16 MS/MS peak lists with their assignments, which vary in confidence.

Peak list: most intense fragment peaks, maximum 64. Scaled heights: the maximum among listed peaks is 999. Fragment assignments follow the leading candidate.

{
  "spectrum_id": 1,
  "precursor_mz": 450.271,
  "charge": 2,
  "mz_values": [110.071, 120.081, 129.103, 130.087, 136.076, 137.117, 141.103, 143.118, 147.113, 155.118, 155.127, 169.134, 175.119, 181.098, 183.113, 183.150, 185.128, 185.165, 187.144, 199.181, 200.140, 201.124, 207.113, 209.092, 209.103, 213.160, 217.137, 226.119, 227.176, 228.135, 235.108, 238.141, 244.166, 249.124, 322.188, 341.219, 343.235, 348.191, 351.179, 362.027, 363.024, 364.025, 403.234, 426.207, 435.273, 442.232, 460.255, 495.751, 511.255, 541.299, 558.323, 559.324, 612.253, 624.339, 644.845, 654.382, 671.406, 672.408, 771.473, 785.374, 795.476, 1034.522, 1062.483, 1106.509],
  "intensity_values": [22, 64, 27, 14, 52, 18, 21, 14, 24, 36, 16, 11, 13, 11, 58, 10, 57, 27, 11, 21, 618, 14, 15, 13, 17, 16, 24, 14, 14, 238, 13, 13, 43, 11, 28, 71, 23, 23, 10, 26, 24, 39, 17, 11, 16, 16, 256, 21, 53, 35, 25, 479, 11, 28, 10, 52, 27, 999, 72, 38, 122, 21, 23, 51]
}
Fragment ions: 120.08 immonium F, 185.13 y1, 185.17 int IV-CO, 199.18 int II-CO, 200.14 a2, 213.16 int IV, 227.18 int II, 228.14 b2, 341.22 b3, 403.23 y3, 460.26 y4, 559.32 y5, 672.41 y6
Top hit: NIIVGFAR(+10.01) (0.99)
Share of listed intensity explained: 68%; Bonds covered: 5 of 7

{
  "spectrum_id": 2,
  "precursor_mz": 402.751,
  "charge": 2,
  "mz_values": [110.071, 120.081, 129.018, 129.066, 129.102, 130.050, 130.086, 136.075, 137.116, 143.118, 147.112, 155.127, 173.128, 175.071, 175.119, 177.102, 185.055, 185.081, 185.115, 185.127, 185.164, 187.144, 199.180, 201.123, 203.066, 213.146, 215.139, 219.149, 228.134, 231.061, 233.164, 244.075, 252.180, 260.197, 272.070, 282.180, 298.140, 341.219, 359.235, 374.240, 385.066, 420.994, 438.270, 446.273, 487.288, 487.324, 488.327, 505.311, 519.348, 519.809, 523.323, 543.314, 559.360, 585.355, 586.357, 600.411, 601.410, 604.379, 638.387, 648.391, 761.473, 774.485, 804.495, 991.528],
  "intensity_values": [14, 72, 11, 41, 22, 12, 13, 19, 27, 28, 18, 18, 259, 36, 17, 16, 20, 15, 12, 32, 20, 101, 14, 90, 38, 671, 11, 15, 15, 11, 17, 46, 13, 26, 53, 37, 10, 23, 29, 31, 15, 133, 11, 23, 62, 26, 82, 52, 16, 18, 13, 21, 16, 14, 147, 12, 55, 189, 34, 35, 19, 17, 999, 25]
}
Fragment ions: none made
Top hit: not identified

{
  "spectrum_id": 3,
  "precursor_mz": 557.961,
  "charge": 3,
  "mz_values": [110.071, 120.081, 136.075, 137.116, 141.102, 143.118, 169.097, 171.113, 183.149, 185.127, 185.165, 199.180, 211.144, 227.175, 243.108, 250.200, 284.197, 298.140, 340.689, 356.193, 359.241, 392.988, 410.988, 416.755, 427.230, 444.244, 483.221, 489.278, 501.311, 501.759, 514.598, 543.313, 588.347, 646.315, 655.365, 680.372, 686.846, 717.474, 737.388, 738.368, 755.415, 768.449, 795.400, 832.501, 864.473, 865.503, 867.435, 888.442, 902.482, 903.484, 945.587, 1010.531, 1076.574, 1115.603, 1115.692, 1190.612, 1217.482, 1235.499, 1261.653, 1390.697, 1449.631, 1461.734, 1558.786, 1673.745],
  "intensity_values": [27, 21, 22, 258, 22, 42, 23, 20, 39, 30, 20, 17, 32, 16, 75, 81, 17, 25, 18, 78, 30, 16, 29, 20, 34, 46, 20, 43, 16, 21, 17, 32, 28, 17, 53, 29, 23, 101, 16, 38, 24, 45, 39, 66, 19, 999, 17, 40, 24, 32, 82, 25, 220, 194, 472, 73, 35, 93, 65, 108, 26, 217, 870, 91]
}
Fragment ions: 110.07 immonium H, 183.15 a2, 185.13 y1, 211.14 b2, 298.14 int PAE, 340.69 y6++, 444.24 y4, 483.22 int PAEAN, 543.31 y5, 680.37 y6, 686.85 y13-H2O++, 795.40 y7, 1076.57 y10, 1190.61 y11, 1261.65 y12, 1390.70 y13, 1461.73 y14, 1558.79 y15
Top hit: IPAEANPLADHVSATR(+10.01) (0.99)
Share of listed intensity explained: 35%; Bonds covered: 11 of 15

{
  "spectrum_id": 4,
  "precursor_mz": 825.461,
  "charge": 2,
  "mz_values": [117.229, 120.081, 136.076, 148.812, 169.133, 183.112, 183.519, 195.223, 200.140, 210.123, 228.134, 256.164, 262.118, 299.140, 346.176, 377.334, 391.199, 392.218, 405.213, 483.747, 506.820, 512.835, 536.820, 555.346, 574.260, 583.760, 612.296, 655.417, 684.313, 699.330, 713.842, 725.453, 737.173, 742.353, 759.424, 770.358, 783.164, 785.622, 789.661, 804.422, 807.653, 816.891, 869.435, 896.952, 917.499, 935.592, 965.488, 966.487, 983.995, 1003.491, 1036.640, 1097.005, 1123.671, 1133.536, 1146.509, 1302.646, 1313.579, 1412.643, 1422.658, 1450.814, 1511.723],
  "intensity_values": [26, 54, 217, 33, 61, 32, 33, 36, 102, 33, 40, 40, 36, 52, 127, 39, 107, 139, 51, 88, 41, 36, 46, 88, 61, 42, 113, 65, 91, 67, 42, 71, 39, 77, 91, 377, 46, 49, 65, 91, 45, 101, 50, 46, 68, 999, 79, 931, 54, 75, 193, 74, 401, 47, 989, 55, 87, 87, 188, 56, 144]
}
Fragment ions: 136.08 immonium Y, 183.11 b2-H2O, 228.13 int AVG, 346.18 b3-H2O, 555.35 y5, 725.45 y7, 935.59 y9, 1036.64 y10, 1123.67 y11
Top hit: ISYYSTPIAVGTVIR(+10.01) (0.90)
Share of listed intensity explained: 28%; Bonds covered: 5 of 14

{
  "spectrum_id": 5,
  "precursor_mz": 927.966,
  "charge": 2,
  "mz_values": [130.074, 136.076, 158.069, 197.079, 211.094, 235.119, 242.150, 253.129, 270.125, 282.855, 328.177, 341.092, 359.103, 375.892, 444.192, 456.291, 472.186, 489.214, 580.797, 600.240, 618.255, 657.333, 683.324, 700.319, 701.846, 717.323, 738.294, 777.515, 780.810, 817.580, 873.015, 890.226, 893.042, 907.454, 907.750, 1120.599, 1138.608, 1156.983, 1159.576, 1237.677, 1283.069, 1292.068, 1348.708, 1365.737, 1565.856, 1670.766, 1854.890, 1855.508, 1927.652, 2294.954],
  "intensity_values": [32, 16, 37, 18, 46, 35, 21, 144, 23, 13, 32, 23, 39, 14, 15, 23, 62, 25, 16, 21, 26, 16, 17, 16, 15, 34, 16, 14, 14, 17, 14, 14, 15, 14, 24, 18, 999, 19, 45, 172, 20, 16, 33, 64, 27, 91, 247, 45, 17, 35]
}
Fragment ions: 242.15 int LQ, 359.10 b3-H2O, 456.29 y4, 472.19 b4-H2O, 489.21 int C(+57.02)SLQ, 600.24 b5-H2O, 618.26 b5, 683.32 int PEDELV, 717.32 b6, 1120.60 y10-H2O, 1138.61 y10, 1237.68 y11, 1348.71 y12-NH3, 1365.74 y12, 1565.86 y14
Top hit: EC(+57.02)SLQVPEDELVSTLK(+8.01) (0.90)
Share of listed intensity explained: 57%; Bonds covered: 5 of 15

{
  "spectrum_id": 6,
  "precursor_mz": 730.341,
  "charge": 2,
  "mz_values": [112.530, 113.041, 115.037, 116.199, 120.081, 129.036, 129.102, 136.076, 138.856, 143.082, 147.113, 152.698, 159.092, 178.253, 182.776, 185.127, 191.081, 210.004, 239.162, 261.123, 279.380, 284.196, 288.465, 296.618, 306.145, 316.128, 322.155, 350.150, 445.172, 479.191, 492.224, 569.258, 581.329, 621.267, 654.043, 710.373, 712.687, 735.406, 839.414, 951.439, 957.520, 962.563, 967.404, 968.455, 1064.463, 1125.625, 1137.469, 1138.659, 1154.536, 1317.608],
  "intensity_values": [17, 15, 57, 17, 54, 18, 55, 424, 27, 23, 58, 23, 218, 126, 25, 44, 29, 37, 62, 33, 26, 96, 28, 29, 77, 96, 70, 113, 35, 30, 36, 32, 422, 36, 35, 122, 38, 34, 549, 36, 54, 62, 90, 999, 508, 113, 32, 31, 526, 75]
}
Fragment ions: 136.08 immonium Y, 143.08 b2, 159.09 immonium W, 185.13 y1, 284.20 y2, 306.15 b3, 316.13 int WE, 322.16 int YW-CO, 350.15 int YW, 445.17 int WEE, 479.19 int YWE, 492.22 b4, 569.26 y9-NH3++, 581.33 y5, 621.27 b5, 710.37 y6, 839.41 y7, 951.44 y8-NH3, 968.46 y8, 1154.54 y9, 1317.61 y10
Top hit: AAYWEEEPAEVR(+10.01) (0.99)
Share of listed intensity explained: 70%; Bonds covered: 8 of 11

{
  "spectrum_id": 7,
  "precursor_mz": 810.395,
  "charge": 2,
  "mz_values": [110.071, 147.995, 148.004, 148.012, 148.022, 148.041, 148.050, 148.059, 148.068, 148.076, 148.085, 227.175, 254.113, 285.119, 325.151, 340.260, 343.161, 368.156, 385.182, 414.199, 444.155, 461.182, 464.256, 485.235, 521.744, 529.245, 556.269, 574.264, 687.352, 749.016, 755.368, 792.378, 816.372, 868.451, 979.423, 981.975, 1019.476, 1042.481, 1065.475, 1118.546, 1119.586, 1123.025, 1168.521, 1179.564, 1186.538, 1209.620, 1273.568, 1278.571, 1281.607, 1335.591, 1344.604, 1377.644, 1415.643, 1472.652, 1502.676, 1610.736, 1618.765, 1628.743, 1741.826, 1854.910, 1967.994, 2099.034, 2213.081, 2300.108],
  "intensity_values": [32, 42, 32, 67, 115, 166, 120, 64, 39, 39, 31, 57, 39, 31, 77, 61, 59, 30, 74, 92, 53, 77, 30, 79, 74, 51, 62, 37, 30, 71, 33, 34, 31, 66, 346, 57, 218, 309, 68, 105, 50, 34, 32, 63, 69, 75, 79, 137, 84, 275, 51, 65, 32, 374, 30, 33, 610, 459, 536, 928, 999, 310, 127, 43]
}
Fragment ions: none made
Top hit: no confident match

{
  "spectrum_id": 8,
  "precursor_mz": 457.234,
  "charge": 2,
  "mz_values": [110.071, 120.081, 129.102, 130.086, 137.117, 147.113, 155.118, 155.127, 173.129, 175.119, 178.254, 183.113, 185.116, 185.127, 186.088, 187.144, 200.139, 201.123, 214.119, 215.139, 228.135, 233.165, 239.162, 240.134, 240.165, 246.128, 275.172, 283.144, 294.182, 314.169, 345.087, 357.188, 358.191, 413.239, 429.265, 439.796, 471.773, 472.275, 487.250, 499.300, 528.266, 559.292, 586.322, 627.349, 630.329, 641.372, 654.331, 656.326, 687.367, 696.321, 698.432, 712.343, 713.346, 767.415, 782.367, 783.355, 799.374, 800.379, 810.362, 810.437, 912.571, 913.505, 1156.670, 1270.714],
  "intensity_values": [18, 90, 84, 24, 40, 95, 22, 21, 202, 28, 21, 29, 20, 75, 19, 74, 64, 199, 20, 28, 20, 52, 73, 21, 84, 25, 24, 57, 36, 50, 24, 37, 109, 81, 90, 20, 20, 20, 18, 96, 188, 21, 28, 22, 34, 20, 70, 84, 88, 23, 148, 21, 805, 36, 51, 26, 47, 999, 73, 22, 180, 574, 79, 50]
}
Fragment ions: 173.13 a2, 183.11 b2-H2O, 185.13 y1, 186.09 int GQ, 201.12 b2, 240.13 b3-H2O, 314.17 y2, 413.24 y3, 528.27 y4, 656.33 y5, 696.32 y6-NH3, 713.35 y6, 782.37 y7-H2O, 783.36 y7-NH3, 800.38 y7
Top hit: LSGQDVER(+10.01) (0.99)
Share of listed intensity explained: 49%; Bonds covered: 7 of 7

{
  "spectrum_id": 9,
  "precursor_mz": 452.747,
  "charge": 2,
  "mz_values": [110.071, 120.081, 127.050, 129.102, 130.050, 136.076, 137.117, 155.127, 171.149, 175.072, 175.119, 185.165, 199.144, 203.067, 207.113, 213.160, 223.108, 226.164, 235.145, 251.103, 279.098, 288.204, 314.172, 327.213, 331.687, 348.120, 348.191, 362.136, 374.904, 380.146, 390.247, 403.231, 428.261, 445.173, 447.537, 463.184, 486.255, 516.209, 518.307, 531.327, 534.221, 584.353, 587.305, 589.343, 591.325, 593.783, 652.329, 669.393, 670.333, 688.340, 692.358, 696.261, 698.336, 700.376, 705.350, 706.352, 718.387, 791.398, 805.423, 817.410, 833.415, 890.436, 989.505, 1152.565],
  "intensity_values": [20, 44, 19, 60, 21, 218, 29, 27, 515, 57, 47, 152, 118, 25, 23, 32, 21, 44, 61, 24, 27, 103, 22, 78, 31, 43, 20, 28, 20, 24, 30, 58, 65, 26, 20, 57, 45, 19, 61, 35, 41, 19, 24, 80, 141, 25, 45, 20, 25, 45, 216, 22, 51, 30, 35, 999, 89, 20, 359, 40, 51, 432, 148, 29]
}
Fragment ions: 136.08 immonium Y, 137.12 y1-H2O, 155.13 y1, 171.15 a2, 199.14 b2, 226.16 y2, 251.10 int DY-CO, 279.10 int DY, 314.17 b3, 327.21 y3, 362.14 int DYT-H2O, 380.15 int DYT, 428.26 y4, 591.33 y5, 688.34 y6-H2O, 706.35 y6, 805.42 y7
Top hit: VVDYTTAK(+8.01) (0.99)
Share of listed intensity explained: 52%; Bonds covered: 7 of 7

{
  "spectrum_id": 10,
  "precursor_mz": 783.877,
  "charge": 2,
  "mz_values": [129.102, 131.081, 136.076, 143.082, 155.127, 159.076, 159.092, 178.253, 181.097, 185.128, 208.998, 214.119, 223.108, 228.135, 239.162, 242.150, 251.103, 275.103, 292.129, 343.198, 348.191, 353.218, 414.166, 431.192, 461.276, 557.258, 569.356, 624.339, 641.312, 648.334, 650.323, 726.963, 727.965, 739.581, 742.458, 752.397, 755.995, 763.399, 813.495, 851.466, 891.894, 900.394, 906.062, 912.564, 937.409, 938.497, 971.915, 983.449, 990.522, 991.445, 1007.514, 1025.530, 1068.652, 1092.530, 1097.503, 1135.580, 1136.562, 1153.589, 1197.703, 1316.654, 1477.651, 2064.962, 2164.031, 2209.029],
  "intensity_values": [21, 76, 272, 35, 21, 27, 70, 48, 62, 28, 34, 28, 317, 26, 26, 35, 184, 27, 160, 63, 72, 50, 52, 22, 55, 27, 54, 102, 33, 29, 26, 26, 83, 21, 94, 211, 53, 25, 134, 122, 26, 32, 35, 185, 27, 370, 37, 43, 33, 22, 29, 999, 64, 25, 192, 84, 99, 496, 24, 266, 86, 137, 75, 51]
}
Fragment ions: 136.08 immonium Y, 185.13 y1, 223.11 a2, 228.14 int VQ, 251.10 b2, 292.13 int YQ, 348.19 y2, 414.17 b3, 461.28 y3, 624.34 y4, 650.32 y10-NH3++, 752.40 y5, 851.47 y6, 938.50 y7, 1007.51 y8-H2O, 1025.53 y8, 1135.58 y9-H2O, 1136.56 y9-NH3, 1153.59 y9, 1316.65 y10
Top hit: SYYQSSVQYLYR(+10.01) (0.99)
Share of listed intensity explained: 63%; Bonds covered: 10 of 11

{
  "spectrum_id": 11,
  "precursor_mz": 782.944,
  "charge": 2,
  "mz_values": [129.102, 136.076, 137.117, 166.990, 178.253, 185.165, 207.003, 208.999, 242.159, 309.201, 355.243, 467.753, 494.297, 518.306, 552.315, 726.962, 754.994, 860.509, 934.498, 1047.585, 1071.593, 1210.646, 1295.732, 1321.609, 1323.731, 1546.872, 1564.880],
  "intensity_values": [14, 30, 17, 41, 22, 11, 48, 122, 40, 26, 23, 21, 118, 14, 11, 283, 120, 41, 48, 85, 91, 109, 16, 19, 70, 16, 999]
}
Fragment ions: 136.08 immonium Y, 137.12 y1-H2O, 242.16 y2, 355.24 y3, 467.75 b9++, 494.30 b4, 518.31 y4, 934.50 b9, 1047.59 b10, 1071.59 y10, 1210.65 b11, 1295.73 a12, 1323.73 b12, 1564.88 p
Top hit: VR(+10.01)LDPQSGALYISK(+8.01) (0.90)
Share of listed intensity explained: 69%; Bonds covered: 5 of 13

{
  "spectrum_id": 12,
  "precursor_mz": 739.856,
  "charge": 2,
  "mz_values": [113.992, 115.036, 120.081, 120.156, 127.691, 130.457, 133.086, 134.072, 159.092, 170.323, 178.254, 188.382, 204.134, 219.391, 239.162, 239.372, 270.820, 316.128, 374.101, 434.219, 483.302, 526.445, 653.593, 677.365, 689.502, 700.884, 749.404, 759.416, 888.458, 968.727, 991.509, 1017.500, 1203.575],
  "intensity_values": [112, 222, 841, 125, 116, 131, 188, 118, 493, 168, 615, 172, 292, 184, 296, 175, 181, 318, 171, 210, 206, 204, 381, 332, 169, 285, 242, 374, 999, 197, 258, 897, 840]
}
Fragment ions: 120.08 immonium F, 159.09 immonium W, 316.13 int WE, 483.30 y4, 759.42 y6, 888.46 y7, 1017.50 y8, 1203.58 y9
Top hit: AGFWEEFESLQK(+8.01) (0.90)
Share of listed intensity explained: 47%; Bonds covered: 5 of 11

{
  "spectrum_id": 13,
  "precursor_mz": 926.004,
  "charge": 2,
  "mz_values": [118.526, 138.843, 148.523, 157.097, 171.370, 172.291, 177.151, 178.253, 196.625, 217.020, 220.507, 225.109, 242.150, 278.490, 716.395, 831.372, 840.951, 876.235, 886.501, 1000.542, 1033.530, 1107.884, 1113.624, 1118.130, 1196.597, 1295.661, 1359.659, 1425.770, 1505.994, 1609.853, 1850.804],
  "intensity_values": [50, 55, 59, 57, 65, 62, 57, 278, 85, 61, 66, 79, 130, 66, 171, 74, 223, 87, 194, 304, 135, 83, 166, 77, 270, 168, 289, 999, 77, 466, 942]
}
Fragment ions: 242.15 b3, 840.95 y17++, 886.50 y7, 1000.54 y9, 1113.62 y10, 1425.77 y14, 1609.85 y16
Top hit: AVAPSPSGAIGGLLEQFAR(+10.01) (0.90)
Share of listed intensity explained: 42%; Bonds covered: 6 of 18

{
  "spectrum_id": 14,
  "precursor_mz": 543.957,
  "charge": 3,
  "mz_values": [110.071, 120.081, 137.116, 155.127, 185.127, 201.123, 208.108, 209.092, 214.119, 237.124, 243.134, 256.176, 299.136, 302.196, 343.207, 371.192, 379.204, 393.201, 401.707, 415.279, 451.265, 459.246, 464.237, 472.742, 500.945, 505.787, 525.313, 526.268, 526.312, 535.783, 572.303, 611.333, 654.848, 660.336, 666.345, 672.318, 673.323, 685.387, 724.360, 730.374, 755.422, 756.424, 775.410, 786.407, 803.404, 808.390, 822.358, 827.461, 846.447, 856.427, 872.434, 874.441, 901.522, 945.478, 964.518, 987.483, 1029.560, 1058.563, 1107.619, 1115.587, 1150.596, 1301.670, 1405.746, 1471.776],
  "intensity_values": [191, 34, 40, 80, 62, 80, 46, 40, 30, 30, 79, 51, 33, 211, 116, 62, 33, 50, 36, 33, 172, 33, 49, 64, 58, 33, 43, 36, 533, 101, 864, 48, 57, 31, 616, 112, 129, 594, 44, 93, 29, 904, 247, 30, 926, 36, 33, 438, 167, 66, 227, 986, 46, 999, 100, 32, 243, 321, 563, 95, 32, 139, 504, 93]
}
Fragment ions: 110.07 immonium H, 185.13 y1, 243.13 int EL, 371.19 int ELQ, 393.20 b6-H2O++, 464.24 b8-H2O++, 500.95 y14+++, 572.30 y6, 666.35 b5, 685.39 y7, 756.42 y8, 775.41 a6, 803.40 b6, 827.46 y9, 846.45 a7, 856.43 b7-H2O, 874.44 b7, 945.48 b8, 964.52 y10, 1058.56 b9, 1115.59 b10
Top hit: ER(+10.01)ELQHAALGGTATR(+10.01) (0.99)
Share of listed intensity explained: 64%; Bonds covered: 8 of 14

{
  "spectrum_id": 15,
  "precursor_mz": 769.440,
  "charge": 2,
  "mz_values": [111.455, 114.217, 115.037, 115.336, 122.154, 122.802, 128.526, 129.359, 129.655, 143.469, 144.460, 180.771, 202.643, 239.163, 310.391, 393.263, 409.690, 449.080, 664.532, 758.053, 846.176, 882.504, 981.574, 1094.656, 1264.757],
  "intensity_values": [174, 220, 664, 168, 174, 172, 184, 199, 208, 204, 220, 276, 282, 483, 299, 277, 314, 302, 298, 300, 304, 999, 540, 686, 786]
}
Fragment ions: 882.50 y8, 981.57 y9, 1094.66 y10, 1264.76 y12
Top hit: WSGLLVTVGEVLEK(+8.01) (0.90)
Share of listed intensity explained: 34%; Bonds covered: 4 of 13

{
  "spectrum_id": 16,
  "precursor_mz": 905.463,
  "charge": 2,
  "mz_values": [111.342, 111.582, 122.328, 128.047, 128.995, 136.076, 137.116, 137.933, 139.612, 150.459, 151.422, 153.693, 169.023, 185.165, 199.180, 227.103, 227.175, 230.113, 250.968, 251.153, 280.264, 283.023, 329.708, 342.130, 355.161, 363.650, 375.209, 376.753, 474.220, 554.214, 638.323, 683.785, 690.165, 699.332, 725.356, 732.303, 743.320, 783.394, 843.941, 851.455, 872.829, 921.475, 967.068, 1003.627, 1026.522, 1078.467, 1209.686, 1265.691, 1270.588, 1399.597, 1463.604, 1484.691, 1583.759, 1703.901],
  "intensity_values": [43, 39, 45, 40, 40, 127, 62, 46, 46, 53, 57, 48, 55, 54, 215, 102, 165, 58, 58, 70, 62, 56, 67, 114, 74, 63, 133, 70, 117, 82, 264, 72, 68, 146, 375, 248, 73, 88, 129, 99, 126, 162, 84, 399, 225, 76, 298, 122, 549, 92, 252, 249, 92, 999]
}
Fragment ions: 137.12 y1-H2O, 199.18 a2, 227.18 b2, 638.32 y5, 725.36 y6, 921.48 y8-H2O, 1026.52 y9, 1270.59 y11, 1484.69 y13, 1583.76 y14
Top hit: LLVDVDESTLSPEEQK(+8.01) (0.90)
Share of listed intensity explained: 31%; Bonds covered: 6 of 15

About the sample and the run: Taxonomy: Homo sapiens. Protease used: trypsin. What were the spectra measured on? Orbitrap Fusion Lumos. Fragments with a clear isotope pattern were recalculated as singly charged ions.